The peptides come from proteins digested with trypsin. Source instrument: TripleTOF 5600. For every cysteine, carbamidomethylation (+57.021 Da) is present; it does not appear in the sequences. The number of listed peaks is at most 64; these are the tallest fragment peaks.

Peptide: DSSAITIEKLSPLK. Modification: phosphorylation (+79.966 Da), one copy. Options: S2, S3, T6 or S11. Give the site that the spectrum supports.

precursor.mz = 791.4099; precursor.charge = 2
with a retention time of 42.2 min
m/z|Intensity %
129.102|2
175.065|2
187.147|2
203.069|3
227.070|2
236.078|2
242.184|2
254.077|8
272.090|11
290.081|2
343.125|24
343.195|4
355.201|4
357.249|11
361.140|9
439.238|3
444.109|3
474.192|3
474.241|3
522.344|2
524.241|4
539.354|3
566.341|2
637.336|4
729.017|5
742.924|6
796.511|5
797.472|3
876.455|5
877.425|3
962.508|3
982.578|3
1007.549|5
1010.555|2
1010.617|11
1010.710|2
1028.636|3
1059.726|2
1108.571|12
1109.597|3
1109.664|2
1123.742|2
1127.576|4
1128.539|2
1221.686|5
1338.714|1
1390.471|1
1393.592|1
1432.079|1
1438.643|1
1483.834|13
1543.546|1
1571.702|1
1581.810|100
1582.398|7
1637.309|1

S11 is the site: DSSAITIEKLS[Phospho]PLK. The assignment to S11 agrees with y4 at 524.241, y5 at 637.336 and y8 at 1007.549, while the assignment to T6 does not. S11 fits b4 at 361.140, y8 at 1007.549 and y10 at 1221.686; the alternative, S3, fails to. b4 at 361.140, y8 at 1007.549 and y10 at 1221.686 can be matched with the modification on S11, but not with it on S2.

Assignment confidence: very high
Marked peaks:
y1-H2O: 129.102
b2: 203.069
y2-H2O: 242.184
b3-H2O: 272.090
b4-H2O: 343.125
y3: 357.249
b4: 361.140
y4: 524.241
y5-H3PO4: 539.354
y5: 637.336
y7-H2O: 876.455
y8: 1007.549
y9-H3PO4: 1010.617
b11-H3PO4: 1127.576
y10: 1221.686
p: 1581.810